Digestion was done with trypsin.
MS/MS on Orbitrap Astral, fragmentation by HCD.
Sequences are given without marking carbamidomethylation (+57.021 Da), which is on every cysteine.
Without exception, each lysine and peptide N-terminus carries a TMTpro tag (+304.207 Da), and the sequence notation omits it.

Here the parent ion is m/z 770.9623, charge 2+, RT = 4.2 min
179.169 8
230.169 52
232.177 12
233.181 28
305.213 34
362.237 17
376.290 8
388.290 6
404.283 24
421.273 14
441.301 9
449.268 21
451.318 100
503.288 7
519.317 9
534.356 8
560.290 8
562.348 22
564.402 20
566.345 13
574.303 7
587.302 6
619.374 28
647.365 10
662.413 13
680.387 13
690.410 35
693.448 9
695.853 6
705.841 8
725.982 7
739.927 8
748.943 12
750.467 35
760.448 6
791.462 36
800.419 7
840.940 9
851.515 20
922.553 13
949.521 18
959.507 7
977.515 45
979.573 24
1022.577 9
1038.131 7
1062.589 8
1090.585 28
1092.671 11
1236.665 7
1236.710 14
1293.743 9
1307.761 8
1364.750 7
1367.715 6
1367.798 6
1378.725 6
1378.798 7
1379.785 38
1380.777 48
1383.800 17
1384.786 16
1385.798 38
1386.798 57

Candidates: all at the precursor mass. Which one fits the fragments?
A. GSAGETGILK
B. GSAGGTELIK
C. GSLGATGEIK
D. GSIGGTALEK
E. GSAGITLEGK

Answer: C
Ion matches (b and y): 7 for A, 7 for B, 15 for C, 10 for D and 9 for E.

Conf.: very strong, 99%
Peak annotations:
mz,ion
451.318,y1
564.402,y2
693.448,y3
750.467,y4
851.515,y5
922.553,y6
979.573,y7
1092.671,y8
362.237,b1
449.268,b2
562.348,b3
619.374,b4
690.410,b5
791.462,b6
977.515,b8
959.507,b8-H2O
421.273,a2
534.356,a3
662.413,a5
949.521,a8
305.213,cleaved tag